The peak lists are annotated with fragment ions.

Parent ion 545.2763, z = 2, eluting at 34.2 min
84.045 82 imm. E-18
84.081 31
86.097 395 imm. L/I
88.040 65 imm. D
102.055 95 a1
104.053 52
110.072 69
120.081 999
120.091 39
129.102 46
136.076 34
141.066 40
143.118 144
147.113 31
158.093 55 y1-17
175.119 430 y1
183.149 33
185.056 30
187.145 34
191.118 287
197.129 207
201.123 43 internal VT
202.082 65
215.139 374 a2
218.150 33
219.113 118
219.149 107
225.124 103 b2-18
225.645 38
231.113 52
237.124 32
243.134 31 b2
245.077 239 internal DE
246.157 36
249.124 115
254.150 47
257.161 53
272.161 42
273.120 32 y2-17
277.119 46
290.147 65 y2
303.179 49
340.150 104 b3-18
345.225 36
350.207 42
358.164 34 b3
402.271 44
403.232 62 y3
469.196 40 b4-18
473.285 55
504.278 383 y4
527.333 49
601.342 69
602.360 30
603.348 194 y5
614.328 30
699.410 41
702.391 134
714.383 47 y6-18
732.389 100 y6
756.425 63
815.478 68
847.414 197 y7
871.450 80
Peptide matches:
* ELDEVTLDR (99%)
Modifications: none
Chemical formula: C45H76N12O19
Calculated monoisotopic mass: 1088.5350 Da
Precursor error: +2.8 ppm
Matched intensity: 47%
Cleavages seen: 7 of 8
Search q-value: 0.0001
Order taken from the database: E1-L2

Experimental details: Source species: Streptomyces peucetius subsp. caesius. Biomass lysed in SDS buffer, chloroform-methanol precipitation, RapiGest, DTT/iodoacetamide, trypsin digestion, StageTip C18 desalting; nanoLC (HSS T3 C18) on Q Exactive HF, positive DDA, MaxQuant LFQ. For digestion, trypsin was used. Fragmentation: HCD; instrument: Q Exactive HF.